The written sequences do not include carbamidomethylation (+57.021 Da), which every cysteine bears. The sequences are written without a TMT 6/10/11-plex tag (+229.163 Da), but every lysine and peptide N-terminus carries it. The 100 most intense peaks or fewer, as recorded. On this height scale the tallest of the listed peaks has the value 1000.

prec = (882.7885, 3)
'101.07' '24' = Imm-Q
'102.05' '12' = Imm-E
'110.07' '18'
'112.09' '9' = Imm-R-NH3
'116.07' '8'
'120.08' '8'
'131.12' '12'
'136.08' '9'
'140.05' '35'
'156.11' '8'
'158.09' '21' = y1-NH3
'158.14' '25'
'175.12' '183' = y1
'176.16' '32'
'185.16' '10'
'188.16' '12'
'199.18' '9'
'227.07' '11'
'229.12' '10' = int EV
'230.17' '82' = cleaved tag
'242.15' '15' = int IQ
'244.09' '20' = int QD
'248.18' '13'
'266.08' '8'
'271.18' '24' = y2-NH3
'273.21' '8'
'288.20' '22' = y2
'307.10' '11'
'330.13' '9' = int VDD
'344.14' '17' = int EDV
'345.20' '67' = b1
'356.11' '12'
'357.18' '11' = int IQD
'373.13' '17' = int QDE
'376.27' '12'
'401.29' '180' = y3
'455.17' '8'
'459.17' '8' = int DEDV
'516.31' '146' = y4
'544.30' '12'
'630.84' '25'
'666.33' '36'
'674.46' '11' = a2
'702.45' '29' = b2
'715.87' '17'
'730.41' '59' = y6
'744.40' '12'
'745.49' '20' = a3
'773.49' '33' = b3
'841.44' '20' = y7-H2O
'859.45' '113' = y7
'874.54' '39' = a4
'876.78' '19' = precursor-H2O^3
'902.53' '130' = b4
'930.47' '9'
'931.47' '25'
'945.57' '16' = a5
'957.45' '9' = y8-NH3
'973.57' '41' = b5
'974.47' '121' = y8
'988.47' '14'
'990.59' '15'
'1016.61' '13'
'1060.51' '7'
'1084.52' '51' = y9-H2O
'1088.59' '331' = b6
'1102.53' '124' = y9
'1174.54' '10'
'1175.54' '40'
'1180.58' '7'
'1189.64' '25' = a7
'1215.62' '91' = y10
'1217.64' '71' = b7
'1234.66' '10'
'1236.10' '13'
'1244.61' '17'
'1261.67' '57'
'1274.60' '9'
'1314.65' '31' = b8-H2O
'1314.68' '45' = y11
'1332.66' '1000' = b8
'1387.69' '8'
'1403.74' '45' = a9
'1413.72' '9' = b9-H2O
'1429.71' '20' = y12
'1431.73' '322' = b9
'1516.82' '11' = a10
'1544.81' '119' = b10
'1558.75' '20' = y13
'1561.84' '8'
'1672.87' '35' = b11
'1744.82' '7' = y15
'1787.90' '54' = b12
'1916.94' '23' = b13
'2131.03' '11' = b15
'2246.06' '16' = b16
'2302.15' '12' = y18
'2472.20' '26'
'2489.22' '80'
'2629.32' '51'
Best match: DKAEADEDVIQDEVDDLLR
Estimated confidence: confident, 99%
Chemical formula: C106[13C]8H186N26[15N]2O43; Theoretical neutral mass: 2645.3438 Da; Precursor mass error: -0.0 ppm; Backbone bonds with an ion: 17 of 18; Species: Nematostella vectensis; Neutral mass: 2645.344 Da

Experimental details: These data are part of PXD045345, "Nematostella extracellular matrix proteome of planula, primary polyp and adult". Derived from Nematostella vectensis. Sample details: material: decellularized mesoglea (extracellular matrix). Digestion of the proteins employed trypsin. The peptides were measured on Q Exactive.